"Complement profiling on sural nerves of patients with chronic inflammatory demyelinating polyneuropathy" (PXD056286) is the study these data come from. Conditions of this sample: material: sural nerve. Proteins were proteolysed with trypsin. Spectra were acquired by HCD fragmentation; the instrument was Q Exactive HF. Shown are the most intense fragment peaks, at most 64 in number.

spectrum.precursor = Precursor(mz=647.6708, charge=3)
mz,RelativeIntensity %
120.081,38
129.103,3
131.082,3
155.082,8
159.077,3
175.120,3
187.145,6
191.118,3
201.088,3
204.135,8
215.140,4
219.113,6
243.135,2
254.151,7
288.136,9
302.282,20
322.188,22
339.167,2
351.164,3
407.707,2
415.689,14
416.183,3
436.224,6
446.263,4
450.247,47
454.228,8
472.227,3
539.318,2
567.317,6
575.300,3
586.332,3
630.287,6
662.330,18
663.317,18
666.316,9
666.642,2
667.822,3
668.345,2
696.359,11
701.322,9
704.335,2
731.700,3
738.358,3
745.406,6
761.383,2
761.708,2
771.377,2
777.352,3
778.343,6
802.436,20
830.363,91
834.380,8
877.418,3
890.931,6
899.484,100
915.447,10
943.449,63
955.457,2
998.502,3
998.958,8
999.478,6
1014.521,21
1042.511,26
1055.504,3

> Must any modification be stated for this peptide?
No, there is none to report.

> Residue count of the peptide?
Number of residues: 19.

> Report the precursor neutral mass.
From (m/z − 1.00728) × 3 we get 1939.991 Da.

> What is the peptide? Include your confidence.
* GRDTEAAELVPGVAELEGK (99%)

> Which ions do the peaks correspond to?
899.484 (y_9) | 830.363 (b_8) | 943.449 (b_9) | 450.247 (y_9++) | 1042.511 (b_10) | 1014.521 (a_10) | 802.436 (y_8) | 415.689 (b_8++) | 701.322 (b_7) | 155.082 (int PG) | 454.228 (int PGVAE) | 204.135 (y_2) | 254.151 (int VPG) | 745.406 (y_7) | 567.317 (int PGVAEL) | 630.287 (b_6) | 446.263 (y_4) | 215.140 (int EL-CO) | 129.103 (y_1-H2O) | 351.164 (b_7++) | 472.227 (b_9++) | 575.300 (y_5) | 201.088 (int EA) | 243.135 (int EL)

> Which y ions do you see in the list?
y2, y4, y5, y7, y8 and y9.

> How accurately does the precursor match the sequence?
Theoretical m/z 647.6690; mass error +2.8 ppm.